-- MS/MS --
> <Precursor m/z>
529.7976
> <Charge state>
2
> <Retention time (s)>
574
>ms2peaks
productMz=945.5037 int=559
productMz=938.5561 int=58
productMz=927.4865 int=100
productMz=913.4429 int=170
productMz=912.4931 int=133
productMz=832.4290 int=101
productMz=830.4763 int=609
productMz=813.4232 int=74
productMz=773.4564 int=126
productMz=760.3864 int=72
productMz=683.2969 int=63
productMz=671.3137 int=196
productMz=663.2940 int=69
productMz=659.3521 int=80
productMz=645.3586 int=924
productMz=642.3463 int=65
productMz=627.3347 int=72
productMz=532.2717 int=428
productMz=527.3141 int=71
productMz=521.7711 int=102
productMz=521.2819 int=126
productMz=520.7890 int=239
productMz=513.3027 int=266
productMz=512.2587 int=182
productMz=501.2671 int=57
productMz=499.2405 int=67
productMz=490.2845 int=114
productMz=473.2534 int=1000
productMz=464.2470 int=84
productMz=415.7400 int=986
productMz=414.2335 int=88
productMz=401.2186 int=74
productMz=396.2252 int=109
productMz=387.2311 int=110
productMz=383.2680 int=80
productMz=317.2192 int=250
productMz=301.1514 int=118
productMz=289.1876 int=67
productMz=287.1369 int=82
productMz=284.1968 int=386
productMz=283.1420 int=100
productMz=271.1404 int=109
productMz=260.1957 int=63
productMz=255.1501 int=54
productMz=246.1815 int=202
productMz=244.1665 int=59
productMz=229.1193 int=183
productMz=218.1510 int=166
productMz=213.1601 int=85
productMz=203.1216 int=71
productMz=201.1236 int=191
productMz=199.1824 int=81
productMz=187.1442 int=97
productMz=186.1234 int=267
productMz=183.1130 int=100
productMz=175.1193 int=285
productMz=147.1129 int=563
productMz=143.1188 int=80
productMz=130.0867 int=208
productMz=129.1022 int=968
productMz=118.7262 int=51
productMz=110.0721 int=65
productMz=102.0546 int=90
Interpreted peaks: 129.10 = y1-18; 130.09 = y1-17; 147.11 = y1; 186.12 = internal-GK; 201.12 = a2; 229.12 = b2; 246.18 = y2; 271.14 = internal-GNV; 301.15 = internal-DGK; 387.23 = y7^2; 396.23 = b4-18; 414.23 = b4; 415.74 = y8^2; 464.25 = y9-18^2; 473.25 = y9^2; 520.79 = parent-18^2; 521.28 = parent-17^2; 527.31 = b5; 532.27 = y5; 642.35 = b6; 645.36 = y6; 773.46 = y7; 813.42 = b8; 830.48 = y8; 912.49 = b9; 927.49 = y9-18; 945.50 = y9
Proposed peptides: {"IDGKLDGNVK": "99%"}
Monoisotopic mass: 1057.5768 Da; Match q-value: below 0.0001; Protein: Integral membrane protein CcmA involved in cell shape determination (Celly_1385, F0RHU8); Neutral mass: 1057.581 Da

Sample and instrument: Species in the dataset: Cellulophaga lytica and Pseudosulfitobacter pseudonitzschiae. The sample: material: cells from agar colonies; medium: RMAR agar (1.2% agar). The proteins were cleaved with trypsin. Mass spectrometer Orbitrap Exploris 480, fragmentation HCD.